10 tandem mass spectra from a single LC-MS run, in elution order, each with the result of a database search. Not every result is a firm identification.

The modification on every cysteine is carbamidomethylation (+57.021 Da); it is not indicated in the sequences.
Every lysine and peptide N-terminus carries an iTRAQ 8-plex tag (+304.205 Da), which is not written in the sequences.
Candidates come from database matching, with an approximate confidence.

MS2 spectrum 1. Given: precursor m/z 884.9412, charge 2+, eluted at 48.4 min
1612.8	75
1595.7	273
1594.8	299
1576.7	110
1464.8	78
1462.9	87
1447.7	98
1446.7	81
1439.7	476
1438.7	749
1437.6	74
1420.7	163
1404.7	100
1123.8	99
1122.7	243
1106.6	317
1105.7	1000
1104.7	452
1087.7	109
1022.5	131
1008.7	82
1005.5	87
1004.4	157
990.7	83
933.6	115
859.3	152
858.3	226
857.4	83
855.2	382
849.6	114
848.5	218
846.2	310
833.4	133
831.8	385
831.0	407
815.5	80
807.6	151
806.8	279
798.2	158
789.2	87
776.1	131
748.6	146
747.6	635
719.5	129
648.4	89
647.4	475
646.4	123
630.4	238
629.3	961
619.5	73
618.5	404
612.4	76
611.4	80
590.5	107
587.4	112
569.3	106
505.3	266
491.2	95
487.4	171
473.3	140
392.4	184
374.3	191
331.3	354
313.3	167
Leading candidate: SLIEEGGDW[Dioxidation]DRR
Chance of being right: 90%
Chemical formula: C67[13C]7H117N22[15N]O27; Calculated monoisotopic mass: 1767.8694 Da; Bonds covered: 9 of 11
Peak annotations: {"313.3": "y2-H2O", "331.3": "y2", "392.4": "b1", "487.4": "b2-H2O", "505.3": "b2", "590.5": "a3", "618.5": "b3", "619.5": "b3 isotope", "646.4": "y4-H2O", "647.4": "y4-NH3", "648.4": "y4-NH3 isotope", "719.5": "a4", "747.6": "b4", "748.6": "b4 isotope", "798.2": "b11++", "848.5": "a5", "933.6": "b6", "990.7": "b7", "1022.5": "y8", "1087.7": "b8-H2O", "1105.7": "b8", "1106.6": "b8 isotope", "1420.7": "b10-H2O", "1438.7": "b10", "1439.7": "b10 isotope", "1594.8": "b11", "1595.7": "b11 isotope"}

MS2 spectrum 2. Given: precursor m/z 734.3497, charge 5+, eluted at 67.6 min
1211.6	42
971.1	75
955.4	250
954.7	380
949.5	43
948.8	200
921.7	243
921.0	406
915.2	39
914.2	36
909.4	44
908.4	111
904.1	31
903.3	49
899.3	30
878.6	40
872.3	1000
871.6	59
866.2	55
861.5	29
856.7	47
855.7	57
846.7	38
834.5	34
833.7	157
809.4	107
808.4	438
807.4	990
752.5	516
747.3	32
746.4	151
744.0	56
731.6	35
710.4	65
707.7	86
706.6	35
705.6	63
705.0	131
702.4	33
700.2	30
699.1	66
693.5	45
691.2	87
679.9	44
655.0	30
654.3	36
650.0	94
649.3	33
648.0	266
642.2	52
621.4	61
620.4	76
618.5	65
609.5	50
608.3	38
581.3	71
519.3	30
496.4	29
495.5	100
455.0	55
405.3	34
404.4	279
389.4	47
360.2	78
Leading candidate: GAGGALFVHRDTPENNPDTPFDFTPENYER
Chance of being right: 99%
Chemical formula: C155[13C]7H235N44[15N]O53; Calculated monoisotopic mass: 3666.7282 Da; Bonds covered: 11 of 29
Peak annotations: {"404.4": "y6++", "581.3": "y4", "618.5": "b5", "648.0": "b16+++", "710.4": "y5", "731.6": "b6", "752.5": "b19+++", "807.4": "y6", "808.4": "y6 isotope", "833.7": "b21+++", "878.6": "b7", "908.4": "y7", "909.4": "y7 isotope", "914.2": "b15++", "921.0": "b23+++", "921.7": "y15++", "954.7": "b24+++", "971.1": "b16++"}

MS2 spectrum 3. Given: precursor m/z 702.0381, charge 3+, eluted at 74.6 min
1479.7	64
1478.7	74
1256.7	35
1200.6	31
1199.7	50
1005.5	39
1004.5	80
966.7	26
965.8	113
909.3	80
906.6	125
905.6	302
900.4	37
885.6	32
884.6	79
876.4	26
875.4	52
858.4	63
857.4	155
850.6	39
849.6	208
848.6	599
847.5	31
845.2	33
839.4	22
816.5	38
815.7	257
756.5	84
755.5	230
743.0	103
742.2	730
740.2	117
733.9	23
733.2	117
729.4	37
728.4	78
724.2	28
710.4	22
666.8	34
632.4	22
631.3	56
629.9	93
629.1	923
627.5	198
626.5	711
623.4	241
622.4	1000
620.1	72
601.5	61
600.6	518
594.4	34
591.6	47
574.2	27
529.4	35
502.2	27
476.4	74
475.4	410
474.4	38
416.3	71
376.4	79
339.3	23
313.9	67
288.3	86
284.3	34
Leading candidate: AVFPEGPW[Dioxidation]EEPLQLR
Chance of being right: 90%
Chemical formula: C90[13C]7H146N23[15N]O28; Calculated monoisotopic mass: 2103.0944 Da; Bonds covered: 12 of 14
Peak annotations: {"288.3": "y2", "313.9": "y5++", "376.4": "b1", "416.3": "y3", "475.4": "b2", "476.4": "b2 isotope", "529.4": "y4", "594.4": "a3", "600.6": "y9++", "622.4": "b3", "623.4": "b3 isotope", "626.5": "y5", "627.5": "y5 isotope", "629.1": "y10++", "733.2": "y12-H2O++", "740.2": "b10++", "742.2": "y12++", "755.5": "y6", "756.5": "y6 isotope", "815.7": "y13++", "845.2": "b12++", "848.6": "b5", "849.6": "b5 isotope", "884.6": "y7", "885.6": "y7 isotope", "905.6": "b6", "906.6": "b6 isotope", "909.3": "b13++", "965.8": "b14++", "1199.7": "y9", "1200.6": "y9 isotope", "1256.7": "y10", "1478.7": "b10", "1479.7": "b10 isotope"}

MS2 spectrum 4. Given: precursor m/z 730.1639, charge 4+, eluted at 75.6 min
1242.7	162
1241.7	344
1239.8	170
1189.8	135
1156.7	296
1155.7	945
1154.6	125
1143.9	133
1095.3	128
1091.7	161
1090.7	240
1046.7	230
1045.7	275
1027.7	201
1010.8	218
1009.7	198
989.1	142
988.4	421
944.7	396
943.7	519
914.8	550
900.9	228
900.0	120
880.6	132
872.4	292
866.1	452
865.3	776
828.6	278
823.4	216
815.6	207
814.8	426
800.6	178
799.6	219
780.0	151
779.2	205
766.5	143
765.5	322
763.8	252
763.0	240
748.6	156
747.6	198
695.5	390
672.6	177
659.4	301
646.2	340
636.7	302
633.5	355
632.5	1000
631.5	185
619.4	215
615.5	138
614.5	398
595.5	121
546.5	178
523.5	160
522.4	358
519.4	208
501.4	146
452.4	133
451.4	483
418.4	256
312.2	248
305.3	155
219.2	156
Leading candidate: unknown

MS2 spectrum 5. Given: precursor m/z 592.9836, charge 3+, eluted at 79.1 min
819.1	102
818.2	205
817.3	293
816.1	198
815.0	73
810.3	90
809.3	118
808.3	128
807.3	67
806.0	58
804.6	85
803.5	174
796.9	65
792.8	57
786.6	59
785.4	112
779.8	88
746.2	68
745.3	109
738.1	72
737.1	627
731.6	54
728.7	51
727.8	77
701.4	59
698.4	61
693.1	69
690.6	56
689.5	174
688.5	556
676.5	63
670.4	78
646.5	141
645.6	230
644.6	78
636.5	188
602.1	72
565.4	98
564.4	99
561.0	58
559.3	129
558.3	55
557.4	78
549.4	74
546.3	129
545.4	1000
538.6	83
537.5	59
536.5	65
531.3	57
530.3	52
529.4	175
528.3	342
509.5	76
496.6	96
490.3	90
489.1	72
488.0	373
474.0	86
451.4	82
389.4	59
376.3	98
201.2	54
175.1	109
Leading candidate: ANSVFEDLSVTLR plus a sodium ion in place of a proton (+21.982 Da), site not determined
Chance of being right: 90%
Peak annotations: {"175.1": "y1", "376.3": "b1", "389.4": "y3", "488.0": "b6++", "490.3": "b2", "545.4": "b7++", "549.4": "a3", "557.4": "y5-H2O", "559.3": "b3-H2O", "644.6": "y11++", "645.6": "b9++", "676.5": "b4", "688.5": "y6", "689.5": "y6 isotope", "701.4": "y12++", "745.3": "b11++", "803.5": "y7", "804.6": "y7 isotope"}

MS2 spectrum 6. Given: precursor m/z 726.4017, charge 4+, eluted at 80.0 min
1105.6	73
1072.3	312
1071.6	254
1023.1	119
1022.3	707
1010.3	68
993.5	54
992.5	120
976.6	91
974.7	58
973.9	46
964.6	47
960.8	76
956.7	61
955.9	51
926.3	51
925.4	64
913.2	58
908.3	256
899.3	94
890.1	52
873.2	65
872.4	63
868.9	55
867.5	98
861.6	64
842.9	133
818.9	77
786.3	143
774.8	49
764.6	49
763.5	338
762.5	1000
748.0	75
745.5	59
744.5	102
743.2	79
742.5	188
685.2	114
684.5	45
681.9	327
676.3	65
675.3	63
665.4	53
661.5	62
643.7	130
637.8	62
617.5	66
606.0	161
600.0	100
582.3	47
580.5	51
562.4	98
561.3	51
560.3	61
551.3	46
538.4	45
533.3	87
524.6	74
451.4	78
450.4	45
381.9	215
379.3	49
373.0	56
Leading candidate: AQAELSSFKILLDDTQSEAAR at M+1
Chance of being right: 60%
Peak annotations: {"381.9": "y7++", "533.3": "y5", "661.5": "y6", "744.5": "y7-H2O", "745.5": "y7-H2O isotope", "762.5": "y7", "763.5": "y7 isotope", "786.3": "b9++", "842.9": "b10++ or y20+++", "899.3": "b11++", "992.5": "y9", "993.5": "y9 isotope", "1105.6": "y10"}

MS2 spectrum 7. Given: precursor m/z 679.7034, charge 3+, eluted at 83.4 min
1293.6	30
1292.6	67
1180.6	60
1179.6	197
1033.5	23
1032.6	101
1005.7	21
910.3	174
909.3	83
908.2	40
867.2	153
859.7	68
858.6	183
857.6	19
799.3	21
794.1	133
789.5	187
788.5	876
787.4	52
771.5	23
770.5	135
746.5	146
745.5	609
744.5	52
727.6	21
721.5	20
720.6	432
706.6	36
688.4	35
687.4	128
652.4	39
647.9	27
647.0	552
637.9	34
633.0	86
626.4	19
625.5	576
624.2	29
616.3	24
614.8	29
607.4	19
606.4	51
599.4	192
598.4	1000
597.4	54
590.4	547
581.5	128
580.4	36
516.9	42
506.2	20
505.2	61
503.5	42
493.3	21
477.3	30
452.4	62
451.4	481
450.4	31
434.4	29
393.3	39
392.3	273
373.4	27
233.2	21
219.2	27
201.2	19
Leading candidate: EDGVT[Dehydrated]PFM[Oxidation]IFFK
Chance of being right: 55%
Alternatives: ED[Dehydrated]GVTPFM[Oxidation]IFFK [15%]
Too few site-determining ions to place the modification firmly.
Peak annotations (best match): {"373.4": "y3++", "451.4": "y1", "452.4": "y1 isotope", "503.5": "y5++", "516.9": "b7++", "580.4": "y2-H2O", "581.5": "y2-NH3 or b8-H2O++", "590.4": "b8++", "598.4": "y2", "599.4": "y2 isotope", "606.4": "b3", "607.4": "b3 isotope", "625.5": "y7++", "637.9": "b9-H2O++", "647.0": "b9++", "687.4": "b4-H2O", "688.4": "b4-H2O isotope", "720.6": "b10++", "727.6": "y3-H2O", "745.5": "y3", "746.5": "y3 isotope", "770.5": "b5-H2O", "771.5": "b5-H2O isotope", "788.5": "b5", "789.5": "b5 isotope", "794.1": "b11++", "858.6": "y4", "859.7": "y4 isotope", "1005.7": "y5", "1032.6": "b7", "1033.5": "b7 isotope", "1179.6": "b8", "1180.6": "b8 isotope", "1292.6": "b9", "1293.6": "b9 isotope"}

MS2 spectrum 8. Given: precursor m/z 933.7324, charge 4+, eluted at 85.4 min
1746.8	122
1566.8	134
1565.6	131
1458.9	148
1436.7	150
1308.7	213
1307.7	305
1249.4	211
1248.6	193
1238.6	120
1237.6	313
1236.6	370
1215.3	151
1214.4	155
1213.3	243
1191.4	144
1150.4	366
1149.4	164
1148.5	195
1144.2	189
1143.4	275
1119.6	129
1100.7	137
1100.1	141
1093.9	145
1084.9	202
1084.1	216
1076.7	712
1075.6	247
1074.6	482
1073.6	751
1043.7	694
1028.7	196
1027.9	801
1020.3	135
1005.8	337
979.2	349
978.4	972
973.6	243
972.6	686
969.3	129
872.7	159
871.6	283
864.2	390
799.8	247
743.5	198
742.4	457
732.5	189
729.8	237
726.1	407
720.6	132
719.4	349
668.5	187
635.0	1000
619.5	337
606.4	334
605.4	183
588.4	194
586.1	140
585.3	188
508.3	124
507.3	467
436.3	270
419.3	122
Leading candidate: NAEIGNKDFELDVLEEAYTTEHW[Dioxidation]LVR
Chance of being right: 80%
Peak annotations: {"419.3": "b1", "436.3": "y6++", "588.4": "y4-NH3", "605.4": "y4", "619.5": "b3", "668.5": "b7++", "726.1": "b8++", "732.5": "b4", "742.4": "y5", "743.5": "y5 isotope", "799.8": "b9++ or y19+++", "864.2": "b10++", "871.6": "y6", "872.7": "y6 isotope", "972.6": "y7", "973.6": "y7 isotope", "978.4": "b12++", "1027.9": "b13++", "1043.7": "b22+++", "1073.6": "y8", "1074.6": "y8 isotope", "1084.1": "b14++", "1213.3": "b16++", "1236.6": "y9", "1237.6": "y9 isotope", "1248.6": "b17++", "1307.7": "y10", "1308.7": "y10 isotope", "1436.7": "y11"}

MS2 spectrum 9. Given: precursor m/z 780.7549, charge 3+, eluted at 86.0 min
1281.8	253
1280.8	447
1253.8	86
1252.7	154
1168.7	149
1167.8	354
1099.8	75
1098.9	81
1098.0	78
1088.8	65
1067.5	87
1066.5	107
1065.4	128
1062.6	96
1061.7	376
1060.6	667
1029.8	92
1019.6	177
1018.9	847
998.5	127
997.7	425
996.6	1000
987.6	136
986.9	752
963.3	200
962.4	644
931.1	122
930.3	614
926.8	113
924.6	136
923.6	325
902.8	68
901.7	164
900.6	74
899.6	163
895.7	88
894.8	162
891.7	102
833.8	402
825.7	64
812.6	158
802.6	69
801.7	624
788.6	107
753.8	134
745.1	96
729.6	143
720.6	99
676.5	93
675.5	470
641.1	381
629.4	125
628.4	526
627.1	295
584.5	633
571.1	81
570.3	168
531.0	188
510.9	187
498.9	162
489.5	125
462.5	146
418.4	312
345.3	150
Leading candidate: no confident match

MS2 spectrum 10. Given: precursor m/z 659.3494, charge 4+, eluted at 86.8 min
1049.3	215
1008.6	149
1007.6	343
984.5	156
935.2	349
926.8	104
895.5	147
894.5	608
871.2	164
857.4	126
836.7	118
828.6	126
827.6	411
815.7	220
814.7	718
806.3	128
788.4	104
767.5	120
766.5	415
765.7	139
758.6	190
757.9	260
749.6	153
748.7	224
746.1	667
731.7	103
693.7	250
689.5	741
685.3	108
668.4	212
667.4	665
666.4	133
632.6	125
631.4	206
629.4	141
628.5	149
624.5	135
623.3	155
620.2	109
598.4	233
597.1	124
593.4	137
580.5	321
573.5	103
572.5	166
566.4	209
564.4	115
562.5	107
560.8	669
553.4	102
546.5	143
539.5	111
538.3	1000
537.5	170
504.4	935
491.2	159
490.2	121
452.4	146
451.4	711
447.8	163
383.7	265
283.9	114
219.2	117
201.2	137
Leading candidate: NM[Oxidation]AEQIIQEIYSQVQ[Deamidated]SK
Chance of being right: 80%
Alternatives: NM[Oxidation]AEQIIQEIYSQVQSK at M+1 [10%]; NM[Oxidation]AEQIIQEIYSQ[Deamidated]VQSK [5%]
Peak annotations (best match): {"447.8": "y5++ or b5++", "451.4": "y1", "452.4": "y1 isotope", "538.3": "y2 or a2", "560.8": "b7++", "566.4": "b2", "667.4": "y3", "668.4": "y3 isotope", "689.5": "b9++", "746.1": "b10++", "757.9": "y10++", "766.5": "b4 or y4", "814.7": "y11++", "827.6": "b11++", "871.2": "y12++ or b12++", "894.5": "b5 or y5", "935.2": "y13++ or b13++", "984.5": "b14++", "1007.6": "b6", "1008.6": "b6 isotope", "1049.3": "b15++"}

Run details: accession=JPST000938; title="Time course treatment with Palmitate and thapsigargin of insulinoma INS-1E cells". organism=Rattus rattus. Sample details: material: INS-1E insulinoma cells; strain: INS-1E. Protease for the digest: trypsin. Spectra from LTQ Orbitrap Velos, fragmentation method CID. The fragment scans are low resolution (about ±0.5 m/z).